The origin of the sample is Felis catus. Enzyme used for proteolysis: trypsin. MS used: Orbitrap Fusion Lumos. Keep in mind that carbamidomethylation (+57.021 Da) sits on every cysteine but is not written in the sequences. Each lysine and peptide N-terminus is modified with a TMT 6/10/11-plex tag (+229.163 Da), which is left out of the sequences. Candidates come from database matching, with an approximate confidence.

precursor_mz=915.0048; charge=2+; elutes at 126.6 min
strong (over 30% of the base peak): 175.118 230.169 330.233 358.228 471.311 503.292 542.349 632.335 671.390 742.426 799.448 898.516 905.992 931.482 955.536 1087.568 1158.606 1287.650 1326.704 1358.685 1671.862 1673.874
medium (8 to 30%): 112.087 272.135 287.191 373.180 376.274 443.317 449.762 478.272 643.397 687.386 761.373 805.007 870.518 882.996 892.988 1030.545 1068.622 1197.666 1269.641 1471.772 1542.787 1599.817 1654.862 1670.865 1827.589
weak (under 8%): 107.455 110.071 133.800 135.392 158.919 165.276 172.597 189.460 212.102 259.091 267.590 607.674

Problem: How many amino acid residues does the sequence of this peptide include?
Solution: Residues: 16.

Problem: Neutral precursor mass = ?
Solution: A neutral mass of 1827.995 Da follows from (m/z − 1.00728) × 2.

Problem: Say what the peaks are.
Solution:
m/z 112.087: immonium R-NH3
m/z 175.118: y1
m/z 230.169: tag ion
m/z 259.091: int. EE
m/z 272.135: y2-NH3
m/z 287.191: b1
m/z 330.233: a2
m/z 358.228: b2
m/z 373.180: y3-NH3
m/z 443.317: a3
m/z 471.311: b3
m/z 503.292: y4
m/z 542.349: b4
m/z 632.335: y5
m/z 643.397: a5
m/z 671.390: b5
m/z 742.426: b6
m/z 761.373: y6
m/z 799.448: b7
m/z 870.518: a8
m/z 898.516: b8
m/z 905.992: precursor-H2O 2+
m/z 931.482: y8
m/z 955.536: b9
m/z 1030.545: y9
m/z 1068.622: b10
m/z 1087.568: y10
m/z 1158.606: y11
m/z 1197.666: b11
m/z 1269.641: y12-H2O
m/z 1287.650: y12
m/z 1326.704: b12
m/z 1358.685: y13
m/z 1471.772: y14

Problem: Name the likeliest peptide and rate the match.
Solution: GALAEAGVGLEEITNR
Chance of being right: 0.99

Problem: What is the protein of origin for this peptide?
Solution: Triokinase/FMN cyclase (TKFC, A0ABI8AB51), residues 165 to 180.

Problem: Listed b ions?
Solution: b1, b2, b3, b4, b5, b6, b7, b8, b9, b10, b11 and b12.

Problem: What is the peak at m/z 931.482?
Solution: m/z: 931.482 | Ion: y8 | Description: the last 8 residues (GLEEITNR), charge 1+